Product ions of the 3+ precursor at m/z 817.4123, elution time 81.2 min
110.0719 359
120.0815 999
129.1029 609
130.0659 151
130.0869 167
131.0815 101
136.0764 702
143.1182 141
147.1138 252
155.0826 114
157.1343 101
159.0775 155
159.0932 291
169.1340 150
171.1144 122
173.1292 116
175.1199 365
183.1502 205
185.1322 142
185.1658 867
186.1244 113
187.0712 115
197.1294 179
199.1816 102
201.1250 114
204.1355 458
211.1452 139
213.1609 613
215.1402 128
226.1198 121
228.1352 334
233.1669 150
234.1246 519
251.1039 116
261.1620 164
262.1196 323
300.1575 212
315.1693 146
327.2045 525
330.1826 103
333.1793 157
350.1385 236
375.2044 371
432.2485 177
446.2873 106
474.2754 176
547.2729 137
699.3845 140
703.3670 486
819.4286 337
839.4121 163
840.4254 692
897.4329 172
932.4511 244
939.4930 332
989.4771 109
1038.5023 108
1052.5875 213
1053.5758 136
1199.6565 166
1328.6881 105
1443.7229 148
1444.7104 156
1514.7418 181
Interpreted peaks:
y1	147.1138
y2	204.1355
y3	333.1793
y4	432.2485
y5	547.2729
y7	703.3670
y8	840.4254
y9	939.4930
y10	1052.5875
y11	1199.6565
y12	1328.6881
y13	1443.7229
y14	1514.7418
y15++	839.4121
y17++	932.4511
b2	213.1609
b3	327.2045
b4	474.2754
y1-H2O	129.1029
y1-NH3	130.0869
y2-H2O	186.1244
y3-H2O	315.1693
a2	185.1658
internal AD-CO	159.0775
internal AD	187.0712
internal LN	228.1352
internal FL-CO	233.1669
internal NF-CO	234.1246
internal FL	261.1620
internal NF	262.1196
internal LAD	300.1575
internal ADY	350.1385
internal LNF	375.2044
immonium H	110.0719
immonium F	120.0815
immonium Y	136.0764
Proposed sequence: VLNFLADYADEFLVHGVDVEGK, probability 0.99
Precursor error: -0.6 ppm
Explained intensity: 73%
Stretches of unproven order: V1-L2, A6-D7, G16-V17

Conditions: Digestion was done with trypsin. Spectra were acquired by HCD fragmentation.